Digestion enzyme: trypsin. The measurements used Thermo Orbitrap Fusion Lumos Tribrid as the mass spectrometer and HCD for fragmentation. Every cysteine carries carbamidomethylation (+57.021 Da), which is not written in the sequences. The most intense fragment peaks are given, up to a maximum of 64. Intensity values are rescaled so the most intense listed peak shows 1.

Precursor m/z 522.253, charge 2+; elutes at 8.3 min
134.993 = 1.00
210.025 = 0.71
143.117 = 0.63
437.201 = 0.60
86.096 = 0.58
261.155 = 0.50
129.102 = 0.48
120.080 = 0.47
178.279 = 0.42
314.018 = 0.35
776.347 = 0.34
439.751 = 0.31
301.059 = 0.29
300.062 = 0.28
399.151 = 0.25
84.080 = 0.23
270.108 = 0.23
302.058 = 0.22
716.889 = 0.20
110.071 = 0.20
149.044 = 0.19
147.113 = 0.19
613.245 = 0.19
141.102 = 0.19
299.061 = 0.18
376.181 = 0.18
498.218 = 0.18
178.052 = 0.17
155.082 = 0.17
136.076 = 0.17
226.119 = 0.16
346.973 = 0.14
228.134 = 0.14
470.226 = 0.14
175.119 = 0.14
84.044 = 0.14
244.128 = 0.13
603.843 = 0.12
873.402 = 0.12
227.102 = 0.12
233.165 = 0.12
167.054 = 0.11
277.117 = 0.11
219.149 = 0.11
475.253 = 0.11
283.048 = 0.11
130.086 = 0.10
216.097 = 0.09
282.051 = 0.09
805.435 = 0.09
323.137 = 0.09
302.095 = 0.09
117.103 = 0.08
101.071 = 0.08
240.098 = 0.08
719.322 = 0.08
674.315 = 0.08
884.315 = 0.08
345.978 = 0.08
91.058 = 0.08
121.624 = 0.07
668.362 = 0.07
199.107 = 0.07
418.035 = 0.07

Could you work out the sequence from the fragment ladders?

With m/z 522.253 and charge 2+, the precursor has a neutral mass of 1042.491 Da.

Take water plus a proton (19.018) as the start and read the y series from the C-terminus:
y1 147.113: +128.095 = K
y2 261.155: +114.042 = N
y3 376.181: +115.026 = D
y4 475.253: +99.072 = V
y6 719.322: +244.069 = a gap that fits D + E, or M(+15.99) + P (order open)
y7 776.347: +57.025 = G
y8 873.402: +97.055 = P
Last y ion to MH+: 170.10 = a gap that fits A + V, or G + L/I (order open)

Sequence with mass gaps: <gap 170.10>PG<gap 244.069>VDNK.

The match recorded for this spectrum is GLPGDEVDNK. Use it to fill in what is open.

170.10 = GL (calculated 170.106)
244.069 = DE (calculated 244.070)
Its calculated mass is 1042.493 Da, and the precursor gives 1042.491.

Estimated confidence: 99%
Fragment ions: 147.113 = y1 | 261.155 = y2 | 376.181 = y3 | 475.253 = y4 | 719.322 = y6 | 776.347 = y7 | 873.402 = y8 | 437.201 = y8^2 | 129.102 = y1-H2O | 130.086 = y1-NH3 | 244.128 = y2-NH3 | 143.117 = a2 | 270.108 = PGD internal | 399.151 = PGDE internal | 498.218 = PGDEV internal | 613.245 = PGDEVD internal | 84.044 = imm E-H2O | 84.080 = imm K-NH3 | 86.096 = imm L/I